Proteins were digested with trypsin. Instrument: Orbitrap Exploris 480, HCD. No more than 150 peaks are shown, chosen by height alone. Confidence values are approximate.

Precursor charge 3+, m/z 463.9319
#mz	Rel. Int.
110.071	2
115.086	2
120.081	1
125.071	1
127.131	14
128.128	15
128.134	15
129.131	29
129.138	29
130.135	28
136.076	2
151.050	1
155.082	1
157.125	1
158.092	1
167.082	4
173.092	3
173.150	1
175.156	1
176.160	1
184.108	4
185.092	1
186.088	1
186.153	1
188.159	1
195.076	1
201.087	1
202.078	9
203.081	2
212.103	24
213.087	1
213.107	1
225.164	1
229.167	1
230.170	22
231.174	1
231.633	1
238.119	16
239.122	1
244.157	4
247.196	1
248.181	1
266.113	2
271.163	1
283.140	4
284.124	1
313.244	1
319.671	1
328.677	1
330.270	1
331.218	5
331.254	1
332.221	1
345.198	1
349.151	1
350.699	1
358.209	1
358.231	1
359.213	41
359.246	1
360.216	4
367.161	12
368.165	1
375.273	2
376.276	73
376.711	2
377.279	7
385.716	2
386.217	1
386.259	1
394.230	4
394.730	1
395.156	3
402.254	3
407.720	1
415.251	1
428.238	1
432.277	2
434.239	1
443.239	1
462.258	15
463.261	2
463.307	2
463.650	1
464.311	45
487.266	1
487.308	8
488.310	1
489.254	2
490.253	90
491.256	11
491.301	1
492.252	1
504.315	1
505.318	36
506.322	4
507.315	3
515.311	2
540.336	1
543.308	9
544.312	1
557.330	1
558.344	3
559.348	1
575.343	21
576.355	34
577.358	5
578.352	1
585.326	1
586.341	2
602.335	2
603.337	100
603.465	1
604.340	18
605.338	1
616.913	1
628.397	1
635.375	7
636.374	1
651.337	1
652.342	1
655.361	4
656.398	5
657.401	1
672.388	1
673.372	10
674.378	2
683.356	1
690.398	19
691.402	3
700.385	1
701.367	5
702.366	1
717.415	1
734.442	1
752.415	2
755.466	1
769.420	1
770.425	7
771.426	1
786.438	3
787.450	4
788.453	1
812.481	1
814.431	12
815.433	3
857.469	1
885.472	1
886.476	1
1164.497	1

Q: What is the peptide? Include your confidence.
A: [TMT6plex]-EMLPNAEK[TMT6plex] (0.99)

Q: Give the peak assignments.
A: 376.276 is y(1)+ | 505.318 is y(2)+ | 576.355 is y(3)+ | 690.398 is y(4)+ | 787.450 is y(5)+ | 394.230 is y(5)++ | 359.213 is b(1)+ | 490.253 is b(2)+ | 603.337 is b(3)+ | 700.385 is b(4)+ | 814.431 is b(5)+ | 885.472 is b(6)+ | 359.246 is y(1)-NH3+ | 487.308 is y(2)-H2O+ | 244.157 is y(2)-H2O++ | 558.344 is y(3)-H2O+ | 672.388 is y(4)-H2O+ | 673.372 is y(4)-NH3+ | 770.425 is y(5)-NH3+ | 385.716 is y(5)-NH3++ | 585.326 is b(3)-H2O+ | 331.218 is a(1)+ | 462.258 is a(2)+ | 575.343 is a(3)+ | 786.438 is a(5)+ | 857.469 is a(6)+ | 158.092 is int NA-CO | 173.092 is int AE-CO | 184.108 is int PN-CO | 186.088 is int NA | 201.087 is int AE | 212.103 is int PN | 283.140 is int PNA | 230.170 is tag ion | 127.131 is tag reporter | 128.128 is tag reporter | 128.134 is tag reporter | 129.131 is tag reporter | 129.138 is tag reporter | 130.135 is tag reporter | 213.107 is int PN isotope | 231.174 is tag ion isotope | 332.221 is a(1)+ isotope | 360.216 is b(1)+ isotope | 377.279 is y(1)+ isotope | 386.217 is y(5)-NH3++ isotope | 394.730 is y(5)++ isotope | 463.261 is a(2)+ isotope | 488.310 is y(2)-H2O+ isotope | 491.256 is b(2)+ isotope | 506.322 is y(2)+ isotope | 559.348 is y(3)-H2O+ isotope | 577.358 is y(3)+ isotope | 604.340 is b(3)+ isotope | 674.378 is y(4)-NH3+ isotope | 691.402 is y(4)+ isotope | 771.426 is y(5)-NH3+ isotope | 788.453 is y(5)+ isotope | 815.433 is b(5)+ isotope | 886.476 is b(6)+ isotope

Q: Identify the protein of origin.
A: 3-methyl-2-oxobutanoate dehydrogenase (2-methylpropanoyl-transferring) (AOB46_04665, A0A0N0ZVR5, Chryseobacterium indologenes), residues 672 to 679; it is shared, with other genes numbering 5.

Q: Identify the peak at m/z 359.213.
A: Peak at m/z 359.213, assigned b(1)+: the first residue (E), charge 1+.

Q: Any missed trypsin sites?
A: Count: 0.